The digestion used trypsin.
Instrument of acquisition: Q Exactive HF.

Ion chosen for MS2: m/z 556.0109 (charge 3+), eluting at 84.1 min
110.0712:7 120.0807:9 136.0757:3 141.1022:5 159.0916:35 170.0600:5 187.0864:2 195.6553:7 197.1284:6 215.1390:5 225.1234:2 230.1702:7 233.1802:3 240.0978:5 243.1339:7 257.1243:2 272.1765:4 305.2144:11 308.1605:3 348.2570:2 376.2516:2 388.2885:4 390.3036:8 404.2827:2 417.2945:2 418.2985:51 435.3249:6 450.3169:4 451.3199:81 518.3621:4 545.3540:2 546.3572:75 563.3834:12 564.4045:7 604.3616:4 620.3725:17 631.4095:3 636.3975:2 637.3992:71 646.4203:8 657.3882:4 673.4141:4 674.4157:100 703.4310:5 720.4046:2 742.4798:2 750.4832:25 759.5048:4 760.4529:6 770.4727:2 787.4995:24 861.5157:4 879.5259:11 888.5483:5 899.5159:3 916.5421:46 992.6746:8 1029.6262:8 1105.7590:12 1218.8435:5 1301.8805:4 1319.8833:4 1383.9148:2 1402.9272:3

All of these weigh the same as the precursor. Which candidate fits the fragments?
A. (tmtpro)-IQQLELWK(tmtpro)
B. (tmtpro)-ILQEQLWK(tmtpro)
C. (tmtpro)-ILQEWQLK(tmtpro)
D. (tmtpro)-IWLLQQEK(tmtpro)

Which one? A, (tmtpro)-IQQLELWK(tmtpro). Matched b and y ions stand at 10 for A, 6 for B, 3 for C and 2 for D.

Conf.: confident, 99%
Ion assignments:
- 159.0916: immonium W
- 215.1390: internal-LE-28
- 225.1234: internal-LE-18
- 243.1339: internal-LE
- 257.1243: internal-QQ
- 305.2144: tag ion
- 390.3036: a1
- 418.2985: b1
- 451.3199: y1
- 518.3621: a2
- 546.3572: b2
- 620.3725: y2-17
- 637.3992: y2
- 646.4203: a3
- 657.3882: b3-17
- 674.4157: b3
- 750.4832: y3
- 759.5048: a4
- 770.4727: b4-17
- 787.4995: b4
- 861.5157: y4-18
- 879.5259: y4
- 888.5483: a5
- 899.5159: b5-17
- 916.5421: b5
- 1029.6262: b6